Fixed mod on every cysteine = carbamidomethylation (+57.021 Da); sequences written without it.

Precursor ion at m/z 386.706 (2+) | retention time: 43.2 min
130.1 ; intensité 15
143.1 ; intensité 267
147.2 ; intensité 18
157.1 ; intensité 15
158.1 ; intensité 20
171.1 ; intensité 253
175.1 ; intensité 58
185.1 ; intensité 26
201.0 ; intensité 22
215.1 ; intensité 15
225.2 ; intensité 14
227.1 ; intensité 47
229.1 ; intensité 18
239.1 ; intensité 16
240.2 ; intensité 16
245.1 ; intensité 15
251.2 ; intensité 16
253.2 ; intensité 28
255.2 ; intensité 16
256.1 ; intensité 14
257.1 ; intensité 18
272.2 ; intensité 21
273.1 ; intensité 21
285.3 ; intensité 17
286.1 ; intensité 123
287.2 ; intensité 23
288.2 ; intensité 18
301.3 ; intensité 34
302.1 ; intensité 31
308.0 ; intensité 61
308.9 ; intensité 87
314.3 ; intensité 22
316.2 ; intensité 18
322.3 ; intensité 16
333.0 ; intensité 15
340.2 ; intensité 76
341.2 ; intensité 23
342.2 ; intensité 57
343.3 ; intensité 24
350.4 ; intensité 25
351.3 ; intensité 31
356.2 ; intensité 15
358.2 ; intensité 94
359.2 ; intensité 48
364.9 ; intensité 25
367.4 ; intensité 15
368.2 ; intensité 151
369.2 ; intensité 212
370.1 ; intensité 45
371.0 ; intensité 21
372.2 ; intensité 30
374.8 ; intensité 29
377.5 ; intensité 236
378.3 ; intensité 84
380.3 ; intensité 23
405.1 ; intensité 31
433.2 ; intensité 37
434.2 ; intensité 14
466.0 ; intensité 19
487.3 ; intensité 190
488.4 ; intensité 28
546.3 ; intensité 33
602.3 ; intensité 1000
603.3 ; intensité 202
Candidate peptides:
- GLDFLHA (almost certain)
Molecular formula: C36H53N9O10 | Calculated mass: 771.3915 Da | Explained intensity: 61% | Bonds covered: 5 of 6 | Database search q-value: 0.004 | Precursor neutral mass: 771.397 Da | Peptide ends: one end was not made by the enzyme
Ion assignments: a2 = 143.1 | b2 = 171.1 | y2 = 227.1 | b3 = 286.1 | y3 = 340.2 | y6(2+) = 358.2 | prec-H2O(2+) = 377.5 | b4 = 433.2 | b4 isotope = 434.2 | y4 = 487.3 | y4 isotope = 488.4 | b5 = 546.3 | y5 = 602.3 | y5 isotope = 603.3

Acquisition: The sample: run type: standard; material: synthetic tryptic peptide pool. Spectra were acquired by CID fragmentation; the instrument was Orbitrap Fusion ETD. Low-resolution MS/MS; allow 0.5 m/z on fragment masses. Source: synthetic peptides.